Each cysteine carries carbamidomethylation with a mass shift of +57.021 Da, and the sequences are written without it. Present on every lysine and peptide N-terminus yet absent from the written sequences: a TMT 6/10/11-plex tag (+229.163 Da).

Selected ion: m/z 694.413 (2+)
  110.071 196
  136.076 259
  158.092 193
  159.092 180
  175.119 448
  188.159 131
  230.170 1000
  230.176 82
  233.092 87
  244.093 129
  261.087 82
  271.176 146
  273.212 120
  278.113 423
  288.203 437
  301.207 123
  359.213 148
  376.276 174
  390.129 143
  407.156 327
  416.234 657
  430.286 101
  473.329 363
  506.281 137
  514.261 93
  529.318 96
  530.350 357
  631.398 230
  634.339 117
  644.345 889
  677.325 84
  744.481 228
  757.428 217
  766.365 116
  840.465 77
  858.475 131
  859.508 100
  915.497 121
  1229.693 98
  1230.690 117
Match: ADIDLTGPK, probability 0.99
Monoisotopic mass: 1386.8124 Da | Intensity explained: 53% | Bond coverage: 8 of 8 | Precursor neutral mass: 1386.811 Da
Assigned peaks: 376.276 y_1, 473.329 y_2, 530.350 y_3, 631.398 y_4, 744.481 y_5, 859.508 y_6, 301.207 b_1, 416.234 b_2, 529.318 b_3, 644.345 b_4, 757.428 b_5, 858.475 b_6, 915.497 b_7, 840.465 b_6-H2O, 273.212 a_1, 230.170 cleaved tag

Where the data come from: The sample derives from Sus scrofa domesticus. Conditions of this sample: material: lung tissue; tmt mix: control and hydrogen sulfide inhalation lung samples; fraction: fraction 4. Digested with trypsin. Instrument: Orbitrap Fusion Lumos; fragmentation: HCD.